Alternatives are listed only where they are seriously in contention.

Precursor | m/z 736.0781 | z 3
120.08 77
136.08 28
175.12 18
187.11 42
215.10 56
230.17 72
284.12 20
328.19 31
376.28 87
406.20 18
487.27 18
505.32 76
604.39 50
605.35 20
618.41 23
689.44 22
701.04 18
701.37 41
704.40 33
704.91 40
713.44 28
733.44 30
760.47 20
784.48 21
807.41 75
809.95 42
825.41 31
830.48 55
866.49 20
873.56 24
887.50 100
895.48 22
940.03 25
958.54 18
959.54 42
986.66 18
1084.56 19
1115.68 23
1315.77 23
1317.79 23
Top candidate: DVLFLK[TMT6plex]DC[Carbamidomethyl]VGPEVEK[TMT6plex]
Probability: 0.99
Modified residues: a TMT 6/10/11-plex tag on K6, carbamidomethylation on C8 and a TMT 6/10/11-plex tag on K15
Molecular formula: C94[13C]8H166N20[15N]2O29S
Error: +0.2 ppm
Explained intensity: 54%
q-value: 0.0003
Neutral mass: 2205.212 Da
Residues the ladder does not order: D1-V2, K6-V9
Peak assignments:
120.08	Imm-F
187.11	a2
215.10	b2
230.17	tag ion
284.12	int GPE
328.19	b3
376.28	y1
505.32	y2
604.39	y3
733.44	y4
809.95	y10++
830.48	y5
866.49	y11++
887.50	y6
940.03	y12++

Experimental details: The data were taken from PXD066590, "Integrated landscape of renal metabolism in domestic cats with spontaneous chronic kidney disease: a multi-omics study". Biological source: Felis catus. The sample: material: kidney medulla. Protein cleavage by trypsin. Data were collected on Orbitrap Fusion Lumos.